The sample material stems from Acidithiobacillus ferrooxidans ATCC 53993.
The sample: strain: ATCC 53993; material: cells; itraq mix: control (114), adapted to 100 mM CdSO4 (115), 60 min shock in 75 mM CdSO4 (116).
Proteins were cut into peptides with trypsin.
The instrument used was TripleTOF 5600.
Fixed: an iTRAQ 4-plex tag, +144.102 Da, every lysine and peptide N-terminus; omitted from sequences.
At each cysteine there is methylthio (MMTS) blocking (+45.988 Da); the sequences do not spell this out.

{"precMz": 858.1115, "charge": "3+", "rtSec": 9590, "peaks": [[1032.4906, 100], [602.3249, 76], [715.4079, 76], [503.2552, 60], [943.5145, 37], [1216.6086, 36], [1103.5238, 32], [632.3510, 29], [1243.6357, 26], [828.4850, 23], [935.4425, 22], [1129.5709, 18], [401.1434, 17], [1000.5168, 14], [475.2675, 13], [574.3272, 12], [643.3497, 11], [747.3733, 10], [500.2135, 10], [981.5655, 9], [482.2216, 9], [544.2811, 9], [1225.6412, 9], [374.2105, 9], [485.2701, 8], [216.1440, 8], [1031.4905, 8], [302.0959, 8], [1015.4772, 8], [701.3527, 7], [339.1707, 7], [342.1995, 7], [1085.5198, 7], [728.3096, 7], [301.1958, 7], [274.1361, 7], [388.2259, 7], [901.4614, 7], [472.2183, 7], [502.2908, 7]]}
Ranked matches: {"ATGEVLLDGENILAPGMDVNMLR": "99%"}
PTMs: only the fixed ones
Precursor error: -1.2 ppm
Explained intensity: 82%
Cleavages seen: 16 of 22
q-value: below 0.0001
Protein: Phosphate ABC transporter ATP-binding protein PstB (DN052_01200, A0A2W1K4I9)
Position in protein: 66-88
Species: Acidithiobacillus ferrooxidans
Observed mass: 2571.313 Da
Order not fixed by the main ion series: T2-G3, G16-M17, V19-R23
Assignments: 216.1440 = b1, 302.0959 = internal DGE, 342.1995 = internal EVL, 374.2105 = b3, 401.1434 = internal PGMD, 500.2135 = internal PGMDV, 503.2552 = b4, 574.3272 = a5, 602.3249 = b5, 632.3510 = y5, 715.4079 = b6, 747.3733 = y6, 828.4850 = b7, 935.4425 = y8, 943.5145 = b8, 1000.5168 = b9, 1015.4772 = y9-NH3, 1032.4906 = y9, 1085.5198 = y10-H2O, 1103.5238 = y10, 1129.5709 = b10, 1216.6086 = y11, 1243.6357 = b11